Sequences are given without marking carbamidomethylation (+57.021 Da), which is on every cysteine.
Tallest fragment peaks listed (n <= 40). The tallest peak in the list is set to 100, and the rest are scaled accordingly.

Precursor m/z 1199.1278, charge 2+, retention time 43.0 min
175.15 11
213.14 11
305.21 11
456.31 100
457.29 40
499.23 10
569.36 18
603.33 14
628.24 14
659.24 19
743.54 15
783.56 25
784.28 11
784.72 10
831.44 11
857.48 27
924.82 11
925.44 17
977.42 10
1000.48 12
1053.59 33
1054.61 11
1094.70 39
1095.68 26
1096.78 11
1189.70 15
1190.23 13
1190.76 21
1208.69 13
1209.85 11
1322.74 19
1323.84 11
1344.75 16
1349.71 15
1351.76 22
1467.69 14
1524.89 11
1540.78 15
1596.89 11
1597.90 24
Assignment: FLDNIIDVNHYPVPEINVASK (confidence 90%)
Formula: C110H169N27O33 | Theoretical neutral mass: 2396.2376 Da | Error: +1.4 ppm | Share of listed intensity explained: 22% | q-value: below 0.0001 | Neutral mass: 2396.241 Da | Order taken from the database: F1-I5, I6-D7, N9-Y11, P12-V13, P14-V18, A19-K21
Peak annotations:
305.21 y3
603.33 b5
831.44 b7
857.48 y8
1053.59 y10
1054.61 y10 isotope
1190.23 precursor-H2O^2+
1344.75 b11
1467.69 y13
1540.78 b13

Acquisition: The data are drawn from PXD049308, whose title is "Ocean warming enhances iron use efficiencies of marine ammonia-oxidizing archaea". Sample from Nitrosopumilus maritimus SCM1. Sample details: strain: SCM1; material: whole cells; medium: trace metal clean medium with 1 mM ammonia. Digestion protease: trypsin. The data come from Orbitrap Fusion. Fragment m/z values are accurate only to about 0.5.